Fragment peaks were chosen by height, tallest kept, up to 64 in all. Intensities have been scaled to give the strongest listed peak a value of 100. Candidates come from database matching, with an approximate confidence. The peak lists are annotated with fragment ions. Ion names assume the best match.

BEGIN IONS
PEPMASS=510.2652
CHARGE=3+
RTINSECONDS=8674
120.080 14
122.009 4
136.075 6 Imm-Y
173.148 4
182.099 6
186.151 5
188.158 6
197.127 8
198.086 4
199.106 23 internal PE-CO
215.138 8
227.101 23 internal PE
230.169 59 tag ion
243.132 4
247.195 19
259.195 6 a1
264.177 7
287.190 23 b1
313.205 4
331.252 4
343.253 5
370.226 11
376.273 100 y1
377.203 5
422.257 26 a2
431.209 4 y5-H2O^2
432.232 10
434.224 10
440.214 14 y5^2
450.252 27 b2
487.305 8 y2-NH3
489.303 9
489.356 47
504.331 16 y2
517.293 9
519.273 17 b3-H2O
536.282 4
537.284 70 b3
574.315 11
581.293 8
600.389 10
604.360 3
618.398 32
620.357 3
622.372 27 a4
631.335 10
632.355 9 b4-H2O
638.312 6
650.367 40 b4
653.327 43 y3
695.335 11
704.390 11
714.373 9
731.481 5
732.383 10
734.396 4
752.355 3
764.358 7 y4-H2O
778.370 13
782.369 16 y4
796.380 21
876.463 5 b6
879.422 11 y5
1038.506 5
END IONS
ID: (tmt)-GYSIPEC(mmts)QK(tmt)
Confidence: 0.99
Alternative assignments: n/a
PTMs: a TMT 6/10/11-plex tag on the N-terminus, methylthio (MMTS) blocking on C7 and a TMT 6/10/11-plex tag on K9; Molecular formula: C61[13C]8H111N13[15N]2O19S2; Theoretical neutral mass: 1527.7831 Da; Share of listed intensity explained: 60%; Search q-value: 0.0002; Stretches of unproven order: none

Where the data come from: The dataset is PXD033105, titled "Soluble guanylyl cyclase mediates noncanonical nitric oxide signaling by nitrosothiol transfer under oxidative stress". Species in the dataset: Mus musculus and Rattus norvegicus. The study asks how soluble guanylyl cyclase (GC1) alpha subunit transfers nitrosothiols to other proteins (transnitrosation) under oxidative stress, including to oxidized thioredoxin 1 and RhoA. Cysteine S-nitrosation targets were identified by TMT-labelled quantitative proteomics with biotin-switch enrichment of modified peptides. The digestion used trypsin. The mass spectrometer used for acquisition was Q Exactive HF.